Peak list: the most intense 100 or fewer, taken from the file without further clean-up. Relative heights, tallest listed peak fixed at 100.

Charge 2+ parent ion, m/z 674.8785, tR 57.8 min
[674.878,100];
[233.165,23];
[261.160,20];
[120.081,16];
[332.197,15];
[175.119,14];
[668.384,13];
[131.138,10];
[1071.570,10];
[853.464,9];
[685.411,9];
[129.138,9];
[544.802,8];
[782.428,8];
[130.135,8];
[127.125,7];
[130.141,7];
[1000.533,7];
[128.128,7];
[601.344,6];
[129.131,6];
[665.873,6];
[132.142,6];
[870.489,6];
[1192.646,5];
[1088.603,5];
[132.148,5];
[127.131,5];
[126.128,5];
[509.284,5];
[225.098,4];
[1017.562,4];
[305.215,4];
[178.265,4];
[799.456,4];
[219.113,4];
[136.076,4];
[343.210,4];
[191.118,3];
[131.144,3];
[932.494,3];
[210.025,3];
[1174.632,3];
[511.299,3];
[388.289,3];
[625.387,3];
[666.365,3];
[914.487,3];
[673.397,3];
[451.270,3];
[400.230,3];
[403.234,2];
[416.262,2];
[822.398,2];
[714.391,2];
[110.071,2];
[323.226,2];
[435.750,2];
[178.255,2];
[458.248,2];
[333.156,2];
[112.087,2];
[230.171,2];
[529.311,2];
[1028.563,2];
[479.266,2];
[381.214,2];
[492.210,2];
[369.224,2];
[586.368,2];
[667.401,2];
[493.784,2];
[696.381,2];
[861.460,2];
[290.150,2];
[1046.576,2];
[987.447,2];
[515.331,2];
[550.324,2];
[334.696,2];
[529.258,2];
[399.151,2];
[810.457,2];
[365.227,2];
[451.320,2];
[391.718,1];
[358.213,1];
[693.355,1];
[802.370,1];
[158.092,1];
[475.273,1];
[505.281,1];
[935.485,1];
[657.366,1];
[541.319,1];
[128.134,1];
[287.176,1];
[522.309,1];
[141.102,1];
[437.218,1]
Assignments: 175.119 = y1 +R | 475.273 = y4 +SGR | 685.411 = y6 +PL | 343.210 = y6(2+) | 799.456 = y7 +N | 400.230 = y7(2+) | 870.489 = y8 +A | 435.750 = y8(2+) | 1017.562 = y9 +F | 509.284 = y9(2+) | 1088.603 = y10 +A | 544.802 = y10(2+) | 601.344 = y11(2+) +L | 261.160 = b2 +FL | 332.197 = b3 +A | 479.266 = b4 +F | 1174.632 = b11 | 158.092 = y1-17 | 458.248 = y4-17 | 667.401 = y6-18 | 668.384 = y6-17 | 334.696 = y6-17(2+) | 782.428 = y7-17 | 391.718 = y7-17(2+) | 853.464 = y8-17 | 1071.570 = y10-17 | 1000.533 = b10-18 | 233.165 = a2 | 451.270 = a4 | 665.873 = parent-18(2+) | 666.365 = parent-17(2+) | 674.878 = parent(2+) | 191.118 = int(AF-28) | 219.113 = int(AF) | 290.150 = int(AFA) | 333.156 = int(FAN) | 403.234 = int(LAFA) | 511.299 = int(PLSGR) | 112.087 = immonium R-17 | 120.081 = immonium F | 126.128 = tag reporter | 127.125 = tag reporter | 127.131 = tag reporter | 128.128 = tag reporter | 128.134 = tag reporter | 129.131 = tag reporter | 129.138 = tag reporter | 130.135 = tag reporter | 130.141 = tag reporter | 131.138 = tag reporter | 131.144 = tag reporter | 132.142 = tag reporter | 132.148 = tag reporter
Assignment: FLAFANPLSGRR
Certainty: firm
Chemical formula: C62H97N19O15 | Calculated mass: 1347.7412 Da | Error: +1.0 ppm | Share of listed intensity explained: 81% | Backbone bonds with an ion: 8 of 11 | Source protein: Myozenin-2 (Myoz2, Q9JJW5) | Protein positions: 219-230

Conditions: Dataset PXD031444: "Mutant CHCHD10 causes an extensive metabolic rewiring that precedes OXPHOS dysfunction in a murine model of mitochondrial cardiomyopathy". Sampled organism(s): Mus musculus. The study asks how mutant CHCHD10 drives metabolic rewiring and the mitochondrial integrated stress response in the heart before bioenergetic failure. Heart tissue from CHCHD10 knock-in mutant mice and wild-type controls was profiled by proteomics. Sample details: material: heart. The peptides come from proteins digested with trypsin. The instrument in this experiment was Orbitrap Fusion Lumos; ions were fragmented by HCD.